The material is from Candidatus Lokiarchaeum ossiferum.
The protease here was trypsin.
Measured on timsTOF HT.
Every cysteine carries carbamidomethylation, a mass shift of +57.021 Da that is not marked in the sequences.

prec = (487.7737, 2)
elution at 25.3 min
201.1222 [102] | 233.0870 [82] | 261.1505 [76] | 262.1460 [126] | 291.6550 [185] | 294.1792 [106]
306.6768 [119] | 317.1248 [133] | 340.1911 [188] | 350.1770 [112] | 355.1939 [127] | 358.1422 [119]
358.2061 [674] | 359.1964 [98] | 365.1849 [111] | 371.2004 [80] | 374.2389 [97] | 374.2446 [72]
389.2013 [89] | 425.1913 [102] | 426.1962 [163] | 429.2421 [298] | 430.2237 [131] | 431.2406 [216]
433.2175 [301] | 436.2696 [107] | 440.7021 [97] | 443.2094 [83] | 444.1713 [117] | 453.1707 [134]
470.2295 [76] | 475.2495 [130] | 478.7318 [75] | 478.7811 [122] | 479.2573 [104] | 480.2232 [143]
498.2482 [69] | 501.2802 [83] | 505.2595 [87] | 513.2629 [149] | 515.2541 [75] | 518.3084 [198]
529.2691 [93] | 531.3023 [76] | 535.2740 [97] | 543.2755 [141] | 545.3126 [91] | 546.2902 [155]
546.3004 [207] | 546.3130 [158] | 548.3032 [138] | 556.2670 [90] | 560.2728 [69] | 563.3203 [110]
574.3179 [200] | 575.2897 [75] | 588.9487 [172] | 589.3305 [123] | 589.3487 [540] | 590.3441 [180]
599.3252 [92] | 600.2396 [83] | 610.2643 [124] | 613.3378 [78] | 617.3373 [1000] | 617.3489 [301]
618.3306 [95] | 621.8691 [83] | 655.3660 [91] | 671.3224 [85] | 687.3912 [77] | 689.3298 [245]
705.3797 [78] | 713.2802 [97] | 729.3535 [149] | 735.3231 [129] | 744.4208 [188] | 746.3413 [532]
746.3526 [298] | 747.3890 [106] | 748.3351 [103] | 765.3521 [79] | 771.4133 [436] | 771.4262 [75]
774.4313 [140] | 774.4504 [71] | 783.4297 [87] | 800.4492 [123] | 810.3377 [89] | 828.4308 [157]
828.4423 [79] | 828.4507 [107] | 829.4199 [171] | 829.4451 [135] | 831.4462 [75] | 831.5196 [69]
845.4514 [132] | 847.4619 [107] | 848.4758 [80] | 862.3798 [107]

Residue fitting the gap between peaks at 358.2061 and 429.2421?
The gap comes to 71.0360. The residue that fits is alanine (A), residue mass 71.0371.

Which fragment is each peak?
358.2061 → y4
429.2421 → y5
433.2175 → b3
479.2573 → precursor-NH3²⁺
518.3084 → a4
529.2691 → b4-NH3
546.3004 → b4
599.3252 → b5-H2O
617.3373 → b5
771.4133 → b7
828.4308 → b8

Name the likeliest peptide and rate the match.
RFEIAPGGK, 0.95

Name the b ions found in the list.
b3, b4, b5, b7 and b8.

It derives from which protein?
Cupin type-2 domain-containing protein (NEF87_004169, A0ABY6HZ91), residues 41 to 49.